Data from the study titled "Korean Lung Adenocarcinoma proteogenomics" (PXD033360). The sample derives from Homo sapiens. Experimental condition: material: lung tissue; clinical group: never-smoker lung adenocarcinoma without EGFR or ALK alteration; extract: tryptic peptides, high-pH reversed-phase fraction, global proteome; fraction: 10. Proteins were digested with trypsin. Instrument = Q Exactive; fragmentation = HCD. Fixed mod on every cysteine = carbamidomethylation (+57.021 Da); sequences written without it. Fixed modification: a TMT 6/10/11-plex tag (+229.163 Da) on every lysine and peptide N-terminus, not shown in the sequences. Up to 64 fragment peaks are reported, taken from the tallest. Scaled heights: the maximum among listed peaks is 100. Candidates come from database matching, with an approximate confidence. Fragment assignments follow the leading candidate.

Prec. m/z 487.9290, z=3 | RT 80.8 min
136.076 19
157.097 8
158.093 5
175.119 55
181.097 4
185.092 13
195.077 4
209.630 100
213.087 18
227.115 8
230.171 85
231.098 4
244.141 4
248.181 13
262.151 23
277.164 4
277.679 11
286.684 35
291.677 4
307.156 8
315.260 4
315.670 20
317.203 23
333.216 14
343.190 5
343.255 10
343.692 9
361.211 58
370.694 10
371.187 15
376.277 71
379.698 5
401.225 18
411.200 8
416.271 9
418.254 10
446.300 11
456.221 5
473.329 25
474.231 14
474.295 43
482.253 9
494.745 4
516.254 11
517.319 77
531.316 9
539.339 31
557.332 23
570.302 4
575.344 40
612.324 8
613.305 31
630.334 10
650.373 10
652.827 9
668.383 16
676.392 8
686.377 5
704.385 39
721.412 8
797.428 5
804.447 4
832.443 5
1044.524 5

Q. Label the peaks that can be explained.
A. 158.093 y1-NH3 | 175.119 y1 | 185.092 int PD-CO | 209.630 y3^2 | 213.087 int PD | 230.171 tag ion | 231.098 int TE | 244.141 int SR | 307.156 y5-NH3^2 | 315.670 y5^2 | 333.216 a1 | 361.211 b1 | 370.694 y6-H2O^2 | 371.187 y6-NH3^2 | 379.698 y6^2 | 401.225 y3-NH3 | 418.254 y3 | 446.300 a2 | 456.221 int PDSR | 474.295 b2 | 482.253 parent-NH3^3 | 494.745 y8^2 | 516.254 y4-NH3 | 557.332 b3-H2O | 575.344 b3 | 612.324 y5-H2O | 613.305 y5-NH3 | 630.334 y5 | 676.392 a4 | 686.377 b4-H2O | 704.385 b4 | 804.447 a5 | 832.443 b5 | 1044.524 b7

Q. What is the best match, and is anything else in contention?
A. MITEQPDSRR
Certainty: 99%

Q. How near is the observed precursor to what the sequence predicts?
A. The mass error is +3.0 ppm, as the calculated m/z is 487.9276.

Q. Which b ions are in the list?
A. b1, b2, b3, b4, b5 and b7.